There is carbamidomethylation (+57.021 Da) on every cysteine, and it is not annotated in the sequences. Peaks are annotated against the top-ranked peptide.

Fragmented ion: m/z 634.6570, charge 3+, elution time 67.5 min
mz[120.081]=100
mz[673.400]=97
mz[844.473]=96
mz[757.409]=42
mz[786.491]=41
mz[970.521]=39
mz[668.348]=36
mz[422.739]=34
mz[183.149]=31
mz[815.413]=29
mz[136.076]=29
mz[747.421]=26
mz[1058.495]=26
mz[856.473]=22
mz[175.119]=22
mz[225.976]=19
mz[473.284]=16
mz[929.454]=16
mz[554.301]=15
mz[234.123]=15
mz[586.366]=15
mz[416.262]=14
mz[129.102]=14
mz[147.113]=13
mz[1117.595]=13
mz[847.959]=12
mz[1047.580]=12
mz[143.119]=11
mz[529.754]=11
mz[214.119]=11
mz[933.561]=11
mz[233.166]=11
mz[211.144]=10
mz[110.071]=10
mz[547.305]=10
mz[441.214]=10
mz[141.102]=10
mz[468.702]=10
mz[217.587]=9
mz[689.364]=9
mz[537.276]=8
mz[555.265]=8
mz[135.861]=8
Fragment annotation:
120.08  imm. F
844.47  y7
668.35  b6
422.74  y7 2+
183.15  a2
815.41  b7
747.42  y6
1058.50  b9
175.12  y1
929.45  b8
554.30  b5
416.26  y3
214.12  int(VN)
211.14  b2
547.31  y4
441.21  int(PM[Oxidation]PV)
Proposed peptide: IPM[Oxidation]PVNFNEPISMLQR
How sure: low
Could also be: IPM[Oxidation]PVNFNEPLSMLQR [low]
The sequence fits with Ile and with Leu.

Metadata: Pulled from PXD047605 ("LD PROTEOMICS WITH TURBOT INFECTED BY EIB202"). Source species: Scophthalmus maximus. Sample details: material: liver lipid droplets; time: 48 hours post-injection; treatment: PBS injection (control). Digested with trypsin. Acquisition: HCD on Q Exactive HF.